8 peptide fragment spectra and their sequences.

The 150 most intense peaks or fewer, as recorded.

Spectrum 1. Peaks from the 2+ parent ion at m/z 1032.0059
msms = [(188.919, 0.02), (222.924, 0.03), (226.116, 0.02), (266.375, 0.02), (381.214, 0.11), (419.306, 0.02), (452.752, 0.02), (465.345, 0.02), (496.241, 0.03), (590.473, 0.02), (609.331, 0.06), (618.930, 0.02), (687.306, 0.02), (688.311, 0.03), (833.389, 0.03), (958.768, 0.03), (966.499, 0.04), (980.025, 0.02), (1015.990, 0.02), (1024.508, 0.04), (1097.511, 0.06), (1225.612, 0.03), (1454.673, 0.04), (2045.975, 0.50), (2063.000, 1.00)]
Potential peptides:
* QRDEASPEAIKNDLDFSK 0.90
Chemical formula: C87H139N25O33 | Mass error: +0.3 ppm | Cleavages seen: 6 of 17
Fragment assignments:
2063.000  precursor+
381.214  y3+
1097.511  b10+
609.331  y5+
1454.673  b13+
966.499  y8+
496.241  y4+
1225.612  b11+
833.389  b15-NH3++
687.306  b6+

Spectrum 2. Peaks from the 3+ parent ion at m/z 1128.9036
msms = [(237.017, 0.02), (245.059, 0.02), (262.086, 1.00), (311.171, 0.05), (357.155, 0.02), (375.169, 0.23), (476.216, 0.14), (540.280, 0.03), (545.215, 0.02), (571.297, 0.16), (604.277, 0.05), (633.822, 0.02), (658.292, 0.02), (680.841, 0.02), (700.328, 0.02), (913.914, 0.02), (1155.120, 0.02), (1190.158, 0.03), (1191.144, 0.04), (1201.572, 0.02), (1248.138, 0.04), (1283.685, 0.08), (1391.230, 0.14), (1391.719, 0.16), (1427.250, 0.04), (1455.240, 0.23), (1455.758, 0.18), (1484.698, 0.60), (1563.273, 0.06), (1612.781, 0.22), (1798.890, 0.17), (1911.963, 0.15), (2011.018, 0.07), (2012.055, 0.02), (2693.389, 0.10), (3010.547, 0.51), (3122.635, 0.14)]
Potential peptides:
* NM[+15.9949]ITGASEADAAILVISVKPGETEASIEPGGQGR 0.90
Chemical formula: C142H238N40O53S | Mass error: +0.3 ppm | Cleavages seen: 13 of 33
Fragment assignments:
262.086  b2+
1484.698  y15+
3010.547  y31+
375.169  b3+
1455.240  y30++
1612.781  y16+
1798.890  y18+
571.297  y6+
1911.963  y19+
1391.230  y28++
476.216  b4+
2011.018  y20+
604.277  b6+
311.171  b3-CH4SO+
540.280  b6-CH4SO+
1190.158  y24++
1201.572  y12+
245.059  b2-NH3+
700.328  y7+
357.155  b3-H2O+

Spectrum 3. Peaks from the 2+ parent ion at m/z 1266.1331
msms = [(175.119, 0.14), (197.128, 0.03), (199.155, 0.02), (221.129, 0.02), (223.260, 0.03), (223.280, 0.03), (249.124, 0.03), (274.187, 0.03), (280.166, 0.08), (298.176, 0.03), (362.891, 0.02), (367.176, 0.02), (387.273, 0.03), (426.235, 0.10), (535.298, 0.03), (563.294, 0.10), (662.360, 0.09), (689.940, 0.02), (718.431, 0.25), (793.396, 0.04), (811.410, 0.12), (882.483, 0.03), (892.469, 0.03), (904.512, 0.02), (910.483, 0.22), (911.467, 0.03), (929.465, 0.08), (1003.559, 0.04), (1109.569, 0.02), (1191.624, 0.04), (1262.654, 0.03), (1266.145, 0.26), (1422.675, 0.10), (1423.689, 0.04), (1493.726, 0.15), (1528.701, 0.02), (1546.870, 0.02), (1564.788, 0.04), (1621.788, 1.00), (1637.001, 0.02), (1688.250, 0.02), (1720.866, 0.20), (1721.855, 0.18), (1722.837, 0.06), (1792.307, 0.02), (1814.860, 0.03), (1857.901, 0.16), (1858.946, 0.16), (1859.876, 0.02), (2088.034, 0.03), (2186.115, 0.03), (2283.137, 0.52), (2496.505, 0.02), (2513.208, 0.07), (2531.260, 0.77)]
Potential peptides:
* TFPVTQHVGAAC[+57.0215]AGMVADMTVLVR 0.99
Chemical formula: C109H179N31O32S3 | Mass error: +0.9 ppm | Cleavages seen: 15 of 23
Fragment assignments:
1621.788  y16+
2531.260  precursor+
2283.137  y22+
718.431  y6+
910.483  b8+
1720.866  y17+
1721.855  y17+ iso1
1857.901  y18+
1493.726  y14+
175.119  y1+
811.410  b7+
426.235  internal PVTQ
1422.675  y13+
563.294  internal PVTQH
662.360  internal PVTQHV
280.166  internal PVT-H2O
929.465  y18++
1191.624  y11+
1564.788  y15+
793.396  b7-H2O+
1003.559  y9+
1423.689  y13+ iso1
387.273  y3+
274.187  y2+
882.483  a8+
197.128  internal PV
298.176  internal PVT
249.124  b2+
1262.654  y12+
2186.115  y21+
892.469  b8-H2O+
1109.569  b11+
1528.701  b15+
221.129  a2+

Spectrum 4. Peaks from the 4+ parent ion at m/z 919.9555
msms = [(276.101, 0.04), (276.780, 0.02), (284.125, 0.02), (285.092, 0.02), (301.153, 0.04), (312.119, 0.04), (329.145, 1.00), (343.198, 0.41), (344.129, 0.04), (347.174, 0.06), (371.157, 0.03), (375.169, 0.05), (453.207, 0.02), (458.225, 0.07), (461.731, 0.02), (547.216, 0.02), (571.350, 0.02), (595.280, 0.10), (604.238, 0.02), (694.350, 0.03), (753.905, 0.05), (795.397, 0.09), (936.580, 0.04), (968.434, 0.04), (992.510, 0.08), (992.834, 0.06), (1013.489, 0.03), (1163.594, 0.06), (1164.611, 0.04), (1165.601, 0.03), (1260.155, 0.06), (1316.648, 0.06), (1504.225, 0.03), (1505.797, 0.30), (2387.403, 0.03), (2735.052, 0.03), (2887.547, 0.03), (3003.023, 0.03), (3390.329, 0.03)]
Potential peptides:
* NDVMSGVPDMIHTVQVEATFPDGTKLVTVHDPVQ 0.90
Chemical formula: C160H254N42O53S2 | Mass error: +0.4 ppm | Cleavages seen: 9 of 33
Fragment assignments:
329.145  b3+
343.198  y3+
1505.797  y14+
595.280  y5+
795.397  y7+
458.225  y4+
375.169  internal VMSG
312.119  b3-NH3+
301.153  a3+
276.101  internal MSG
344.129  internal PDM
371.157  internal PDGT
694.350  y6+
547.216  b5+
604.238  b6+
453.207  internal TVHD

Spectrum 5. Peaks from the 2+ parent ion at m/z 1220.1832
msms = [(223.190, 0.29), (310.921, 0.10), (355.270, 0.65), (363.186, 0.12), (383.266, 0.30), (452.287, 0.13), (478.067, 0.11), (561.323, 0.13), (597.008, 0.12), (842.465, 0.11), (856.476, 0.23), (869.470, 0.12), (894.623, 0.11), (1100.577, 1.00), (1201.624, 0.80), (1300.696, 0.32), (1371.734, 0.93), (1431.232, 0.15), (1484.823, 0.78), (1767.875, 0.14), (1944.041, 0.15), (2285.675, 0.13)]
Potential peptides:
* LVGIISASDVIAVTPDLVDVVSEK 0.90
Chemical formula: C109H187N25O37 | Mass error: -0.1 ppm | Cleavages seen: 9 of 23
Fragment assignments:
1100.577  y10+
1371.734  y13+
1201.624  y11+
1484.823  y14+
355.270  a4+
1300.696  y12+
383.266  b4+
856.476  b9+
561.323  y5+
363.186  y3+

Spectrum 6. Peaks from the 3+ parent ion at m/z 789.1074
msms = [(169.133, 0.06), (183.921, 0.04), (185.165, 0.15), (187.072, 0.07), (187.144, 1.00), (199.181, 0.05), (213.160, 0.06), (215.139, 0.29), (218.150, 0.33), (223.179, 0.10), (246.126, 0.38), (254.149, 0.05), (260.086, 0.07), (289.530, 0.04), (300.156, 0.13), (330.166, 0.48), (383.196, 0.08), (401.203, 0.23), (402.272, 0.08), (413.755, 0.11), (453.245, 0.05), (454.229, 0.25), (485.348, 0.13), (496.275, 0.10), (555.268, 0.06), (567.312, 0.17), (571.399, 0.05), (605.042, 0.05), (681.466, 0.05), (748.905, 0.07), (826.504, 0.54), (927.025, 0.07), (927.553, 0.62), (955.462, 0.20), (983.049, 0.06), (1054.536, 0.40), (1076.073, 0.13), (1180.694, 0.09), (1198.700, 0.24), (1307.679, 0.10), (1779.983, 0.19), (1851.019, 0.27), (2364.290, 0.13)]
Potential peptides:
* LVSVSHMSNVLGTITPINEIIK 0.90
Chemical formula: C105H181N27O32S | Mass error: -3.5 ppm | Cleavages seen: 7 of 21
Fragment assignments:
187.144  y3++
927.553  y8+
826.504  y7+
1054.536  b10+
215.139  internal TI
454.229  internal PINE
1198.700  y11+
955.462  b9+
567.312  internal PINEI
185.165  a2+
413.755  y7++
1307.679  b13-H2O+
1180.694  y11-H2O+
213.160  b2+

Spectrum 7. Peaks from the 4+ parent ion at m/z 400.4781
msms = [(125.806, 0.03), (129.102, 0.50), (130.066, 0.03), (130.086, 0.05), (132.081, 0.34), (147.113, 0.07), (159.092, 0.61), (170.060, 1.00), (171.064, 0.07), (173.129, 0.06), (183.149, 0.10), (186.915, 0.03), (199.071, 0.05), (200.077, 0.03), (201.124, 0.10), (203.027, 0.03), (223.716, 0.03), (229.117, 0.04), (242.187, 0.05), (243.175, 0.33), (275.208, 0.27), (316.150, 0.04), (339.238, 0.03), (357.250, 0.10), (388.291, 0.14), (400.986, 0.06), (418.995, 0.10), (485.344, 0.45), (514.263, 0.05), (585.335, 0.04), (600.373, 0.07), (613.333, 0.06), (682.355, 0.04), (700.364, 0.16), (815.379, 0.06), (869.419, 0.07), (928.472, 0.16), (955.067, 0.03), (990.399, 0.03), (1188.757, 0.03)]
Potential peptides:
* WLDREVSLDPIKK 0.90
Chemical formula: C73H119N19O21 | Mass error: +0.3 ppm | Cleavages seen: 5 of 12
Fragment assignments:
159.092  imm. W
129.102  y1-H2O+
485.344  y4+
243.175  y4++
275.208  y2+
388.291  y3+
869.419  b7-NH3+
600.373  y5+
147.113  y1+
130.086  y1-NH3+
514.263  internal LDRE
316.150  internal EVS
339.238  internal PIK

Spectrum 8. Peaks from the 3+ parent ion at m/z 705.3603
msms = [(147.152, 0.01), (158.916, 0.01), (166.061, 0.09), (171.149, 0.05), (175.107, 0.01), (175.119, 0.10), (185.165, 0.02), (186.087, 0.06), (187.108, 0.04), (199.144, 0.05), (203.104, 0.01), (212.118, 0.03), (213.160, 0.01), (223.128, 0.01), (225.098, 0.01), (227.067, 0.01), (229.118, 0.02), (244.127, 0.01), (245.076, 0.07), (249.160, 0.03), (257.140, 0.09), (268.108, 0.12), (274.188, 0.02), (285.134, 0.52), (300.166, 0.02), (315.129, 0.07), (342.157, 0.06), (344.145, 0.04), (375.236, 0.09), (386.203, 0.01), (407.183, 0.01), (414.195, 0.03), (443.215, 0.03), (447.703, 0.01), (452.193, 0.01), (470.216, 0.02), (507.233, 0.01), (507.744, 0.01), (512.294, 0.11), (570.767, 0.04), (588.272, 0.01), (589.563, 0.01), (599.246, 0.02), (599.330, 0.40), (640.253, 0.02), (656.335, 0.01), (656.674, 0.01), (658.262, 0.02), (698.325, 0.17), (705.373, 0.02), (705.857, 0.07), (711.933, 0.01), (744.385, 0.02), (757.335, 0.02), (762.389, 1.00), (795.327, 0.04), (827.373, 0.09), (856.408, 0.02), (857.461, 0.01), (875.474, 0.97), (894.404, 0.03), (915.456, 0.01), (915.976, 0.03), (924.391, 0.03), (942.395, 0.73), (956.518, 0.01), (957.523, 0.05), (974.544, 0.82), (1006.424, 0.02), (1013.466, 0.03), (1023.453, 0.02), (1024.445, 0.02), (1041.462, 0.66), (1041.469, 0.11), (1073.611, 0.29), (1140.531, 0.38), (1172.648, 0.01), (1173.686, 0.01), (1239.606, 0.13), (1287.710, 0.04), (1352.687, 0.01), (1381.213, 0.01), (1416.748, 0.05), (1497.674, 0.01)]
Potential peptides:
* FHGQEVEDVVVLYSHTVR 0.99
Chemical formula: C95H144N26O29 | Mass error: -0.1 ppm | Cleavages seen: 16 of 17
Fragment assignments:
762.389  y6+
875.474  y7+
974.544  y8+
942.395  b8+
1041.462  b9+
285.134  b2+
599.330  y5+
1140.531  b10+
1073.611  y9+
698.325  b6+
1239.606  b11+
512.294  y4+
175.119  y1+
827.373  b7+
257.140  a2+
375.236  y3+
245.076  internal ED
315.129  internal GQE
186.087  internal GQ
342.157  b3+
1416.748  y12+
171.149  internal VV-CO
199.144  internal VV
957.523  y8-NH3+
344.145  internal VED
1287.710  y11+
570.767  b10++
1013.466  a9+
443.215  internal VEDV
924.391  b8-H2O+
185.165  internal VL-CO
300.166  y5++
470.216  b4+
229.118  internal EV
274.188  y2+
1023.453  b9-H2O+
744.385  y6-H2O+
656.335  y17+++
452.193  internal HGQE
225.098  internal SH
1352.687  b12+
213.160  internal VL
227.067  internal ED-H2O
656.674  y17+++ iso1
857.461  y7-H2O+

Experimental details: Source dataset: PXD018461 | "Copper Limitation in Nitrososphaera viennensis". Material from Nitrososphaera viennensis EN76 was analysed. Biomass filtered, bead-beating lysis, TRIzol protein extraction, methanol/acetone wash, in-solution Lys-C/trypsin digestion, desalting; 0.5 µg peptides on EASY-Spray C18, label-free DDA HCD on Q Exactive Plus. For digestion, trypsin was used. Spectra from Q Exactive Plus. Peaks come from MaxQuant's processed lists, in which most multiply charged fragments are given as 1+.